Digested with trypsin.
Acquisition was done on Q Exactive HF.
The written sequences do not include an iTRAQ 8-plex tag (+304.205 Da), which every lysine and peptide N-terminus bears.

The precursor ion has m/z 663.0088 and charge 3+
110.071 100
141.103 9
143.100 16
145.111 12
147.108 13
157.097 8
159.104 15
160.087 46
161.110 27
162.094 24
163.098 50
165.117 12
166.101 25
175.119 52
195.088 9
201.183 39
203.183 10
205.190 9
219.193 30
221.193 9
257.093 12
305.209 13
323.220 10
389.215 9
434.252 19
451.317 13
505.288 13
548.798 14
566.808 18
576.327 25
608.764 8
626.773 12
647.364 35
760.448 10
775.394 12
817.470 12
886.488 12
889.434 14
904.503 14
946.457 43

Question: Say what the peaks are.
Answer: imm(H) = 110.071, y1 = 175.119, internal-HG = 195.088, intact tag = 305.209, y3 = 389.215, b1 = 434.252, b2 = 505.288, b3 = 576.327, b4 = 647.364, b5 = 760.448, y7 = 775.394, b6 = 817.470, b7-H2O = 886.488, y8 = 889.434, b7 = 904.503, y9 = 946.457

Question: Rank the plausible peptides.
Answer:
1. EAAALGSHGNSAVEVDR	very strong, 99%

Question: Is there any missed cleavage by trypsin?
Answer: No, none.

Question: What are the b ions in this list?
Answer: b1, b2, b3, b4, b5, b6 and b7.

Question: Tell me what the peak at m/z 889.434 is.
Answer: That peak, m/z 889.434, is y8: the last 8 residues (NSAVEVDR), charge 1+.

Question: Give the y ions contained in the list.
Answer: y1, y3, y7, y8 and y9.